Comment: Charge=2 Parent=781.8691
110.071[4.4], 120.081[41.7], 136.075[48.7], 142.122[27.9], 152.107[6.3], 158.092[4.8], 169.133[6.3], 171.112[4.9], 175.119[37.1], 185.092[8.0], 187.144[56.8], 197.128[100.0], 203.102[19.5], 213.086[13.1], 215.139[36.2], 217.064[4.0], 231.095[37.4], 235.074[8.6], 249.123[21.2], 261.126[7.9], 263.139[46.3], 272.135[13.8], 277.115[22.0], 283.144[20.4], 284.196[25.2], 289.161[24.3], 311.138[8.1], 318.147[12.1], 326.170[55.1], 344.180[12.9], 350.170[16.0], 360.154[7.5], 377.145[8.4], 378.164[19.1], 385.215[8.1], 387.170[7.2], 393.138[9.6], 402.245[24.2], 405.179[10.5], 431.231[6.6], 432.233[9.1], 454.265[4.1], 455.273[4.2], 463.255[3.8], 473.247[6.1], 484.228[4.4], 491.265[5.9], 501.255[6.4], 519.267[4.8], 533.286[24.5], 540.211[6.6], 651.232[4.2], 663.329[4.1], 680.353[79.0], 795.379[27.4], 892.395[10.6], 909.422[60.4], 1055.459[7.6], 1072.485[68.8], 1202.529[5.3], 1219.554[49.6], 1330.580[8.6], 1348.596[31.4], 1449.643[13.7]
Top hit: ITEFYNDFMLNR, probability 0.99
Modifications: none; Precursor error: +0.1 ppm; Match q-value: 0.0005
Fragment assignments: immonium F 120.08, immonium Y 136.08, y1-17 158.09, y1 175.12, a2 187.14, b2-18 197.13, TE-28 internal 203.10, TE-18 internal 213.09, b2 215.14, TE internal 231.10, y2-17 272.14, FY-28 internal 283.14, y2 289.16, FY internal 311.14, b3-18 326.17, b3 344.18, TEF-18 internal 360.15, NDF internal 377.15, TEF internal 378.16, y3-17 385.22, YND internal 393.14, y3 402.25, y4 533.29, FYND internal 540.21, y5-17 663.33, y5 680.35, y6 795.38, y7-17 892.40, y7 909.42, y8-17 1055.46, y8 1072.49, y9-17 1202.53, y9 1219.55, y10-18 1330.58, y10 1348.60, y11 1449.64

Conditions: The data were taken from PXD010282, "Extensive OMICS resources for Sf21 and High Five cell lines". The study's record names Spodoptera frugiperda and Trichoplusia ni. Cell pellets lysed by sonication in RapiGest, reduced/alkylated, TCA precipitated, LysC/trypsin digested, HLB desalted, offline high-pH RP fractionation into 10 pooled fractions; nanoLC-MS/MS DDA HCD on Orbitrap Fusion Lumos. Sample details: strain: Sf21; material: cells; extract: tryptic peptides, high pH reversed-phase prefractionated; method: MaxQuant Andromeda peak list, HCD FTMS. Proteins were proteolysed with trypsin. These are deconvoluted peaks, so an ion of higher charge, the precursor included, can appear at its 1+ m/z.